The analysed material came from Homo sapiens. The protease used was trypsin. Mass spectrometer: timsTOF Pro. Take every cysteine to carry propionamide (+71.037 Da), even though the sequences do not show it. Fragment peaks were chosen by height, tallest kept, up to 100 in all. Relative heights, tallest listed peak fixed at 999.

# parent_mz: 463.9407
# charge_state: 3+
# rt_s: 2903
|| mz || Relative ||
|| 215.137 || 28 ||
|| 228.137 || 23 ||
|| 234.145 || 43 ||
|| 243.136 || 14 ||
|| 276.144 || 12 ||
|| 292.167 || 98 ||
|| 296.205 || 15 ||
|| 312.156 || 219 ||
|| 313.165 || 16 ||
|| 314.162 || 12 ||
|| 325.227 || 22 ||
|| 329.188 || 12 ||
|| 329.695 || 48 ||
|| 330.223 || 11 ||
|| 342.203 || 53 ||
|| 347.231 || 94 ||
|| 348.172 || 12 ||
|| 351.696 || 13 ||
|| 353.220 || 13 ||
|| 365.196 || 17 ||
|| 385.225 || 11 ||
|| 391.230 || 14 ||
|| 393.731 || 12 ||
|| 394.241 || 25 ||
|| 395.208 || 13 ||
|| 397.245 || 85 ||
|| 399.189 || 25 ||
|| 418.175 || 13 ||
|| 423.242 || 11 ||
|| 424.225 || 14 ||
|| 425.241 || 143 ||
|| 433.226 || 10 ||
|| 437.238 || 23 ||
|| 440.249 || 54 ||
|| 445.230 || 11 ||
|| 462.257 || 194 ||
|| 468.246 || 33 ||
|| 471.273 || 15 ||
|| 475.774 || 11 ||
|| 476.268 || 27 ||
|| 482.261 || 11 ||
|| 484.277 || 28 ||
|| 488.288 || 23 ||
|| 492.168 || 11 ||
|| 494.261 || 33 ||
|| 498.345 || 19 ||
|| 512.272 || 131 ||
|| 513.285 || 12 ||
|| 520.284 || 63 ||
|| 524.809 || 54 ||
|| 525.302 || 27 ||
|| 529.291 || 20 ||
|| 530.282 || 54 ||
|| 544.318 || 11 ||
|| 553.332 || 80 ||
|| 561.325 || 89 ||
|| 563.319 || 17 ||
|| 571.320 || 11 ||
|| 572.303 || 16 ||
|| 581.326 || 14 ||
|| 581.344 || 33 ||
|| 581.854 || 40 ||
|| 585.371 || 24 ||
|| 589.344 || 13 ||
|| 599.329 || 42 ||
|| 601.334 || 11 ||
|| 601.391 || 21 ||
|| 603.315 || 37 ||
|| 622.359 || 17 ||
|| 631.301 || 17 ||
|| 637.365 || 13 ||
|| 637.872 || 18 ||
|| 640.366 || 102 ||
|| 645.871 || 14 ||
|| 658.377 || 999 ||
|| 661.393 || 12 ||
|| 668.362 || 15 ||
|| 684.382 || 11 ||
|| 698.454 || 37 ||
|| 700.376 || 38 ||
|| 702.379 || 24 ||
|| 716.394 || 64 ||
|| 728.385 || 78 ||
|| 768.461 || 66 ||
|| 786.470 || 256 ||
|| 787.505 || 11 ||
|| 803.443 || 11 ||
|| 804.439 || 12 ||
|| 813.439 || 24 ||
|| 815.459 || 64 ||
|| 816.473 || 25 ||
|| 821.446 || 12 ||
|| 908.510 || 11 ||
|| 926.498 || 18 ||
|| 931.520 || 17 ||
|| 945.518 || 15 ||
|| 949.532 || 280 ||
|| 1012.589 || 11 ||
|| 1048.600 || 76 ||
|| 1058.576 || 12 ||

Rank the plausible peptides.
* VQ[Deamidated]IVYKPVDLSK	very strong

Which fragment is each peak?
215.137	internal Q[Deamidated]I-CO
234.145	y2
243.136	internal Q[Deamidated]I
292.167	internal YK
312.156	internal PVD
325.227	internal KPV
329.695	y6 2+
342.203	b3
347.231	y3
385.225	y7-NH3 2+
425.241	internal PVDL
440.249	internal KPVD
445.230	y4-NH3
462.257	y4
488.288	internal VYKP
512.272	internal PVDLS
513.285	b9-H2O 2+
524.809	y9 2+
561.325	y5
581.344	y10 2+
622.359	b11 2+
637.365	y11-NH3 2+
640.366	y6-H2O
645.871	y11 2+
658.377	y6
768.461	y7-H2O
786.470	y7
931.520	y8-H2O
949.532	y8
1048.600	y9